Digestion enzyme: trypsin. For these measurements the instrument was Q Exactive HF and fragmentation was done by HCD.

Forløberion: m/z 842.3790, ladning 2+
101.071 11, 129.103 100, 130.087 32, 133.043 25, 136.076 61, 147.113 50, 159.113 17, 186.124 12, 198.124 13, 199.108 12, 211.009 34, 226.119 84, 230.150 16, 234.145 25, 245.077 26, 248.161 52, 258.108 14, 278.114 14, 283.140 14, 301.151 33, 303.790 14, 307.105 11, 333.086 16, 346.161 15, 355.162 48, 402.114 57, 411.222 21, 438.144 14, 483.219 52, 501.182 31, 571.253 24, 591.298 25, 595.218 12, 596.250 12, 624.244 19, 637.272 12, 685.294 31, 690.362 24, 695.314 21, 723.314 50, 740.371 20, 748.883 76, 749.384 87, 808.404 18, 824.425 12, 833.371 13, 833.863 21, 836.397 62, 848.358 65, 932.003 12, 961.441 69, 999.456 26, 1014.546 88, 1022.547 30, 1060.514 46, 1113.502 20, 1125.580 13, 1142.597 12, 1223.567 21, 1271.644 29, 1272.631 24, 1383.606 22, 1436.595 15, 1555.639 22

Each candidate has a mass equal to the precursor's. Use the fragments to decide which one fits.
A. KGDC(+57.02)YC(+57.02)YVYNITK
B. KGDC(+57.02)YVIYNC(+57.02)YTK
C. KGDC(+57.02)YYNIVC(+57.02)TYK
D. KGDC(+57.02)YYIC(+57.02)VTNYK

B: KGDC(+57.02)YVIYNC(+57.02)YTK. Match counts for b and y ions: 10 for A, 20 for B, 12 for C and 8 for D.

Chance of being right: 99%
Interpreted peaks:
- 129.10: y1-H2O
- 130.09: y1-NH3
- 133.04: imm(C(cam))
- 136.08: imm(Y)
- 147.11: y1
- 186.12: b2
- 230.15: y2-H2O
- 248.16: y2
- 278.11: internal-YN
- 283.14: b3-H2O
- 301.15: b3
- 333.09: internal-GDC(+57.02)
- 411.22: y3
- 438.14: internal-YNC(+57.02)
- 571.25: y4
- 596.25: a5
- 624.24: b5
- 637.27: b10++
- 685.29: y5
- 695.31: a6
- 723.31: b6
- 808.40: a7
- 833.37: p-H2O++
- 833.86: p-NH3++
- 836.40: b7
- 848.36: y6
- 961.44: y7
- 999.46: b8
- 1060.51: y8
- 1113.50: b9
- 1223.57: y9
- 1383.61: y10
- 1436.60: b11
- 1555.64: y12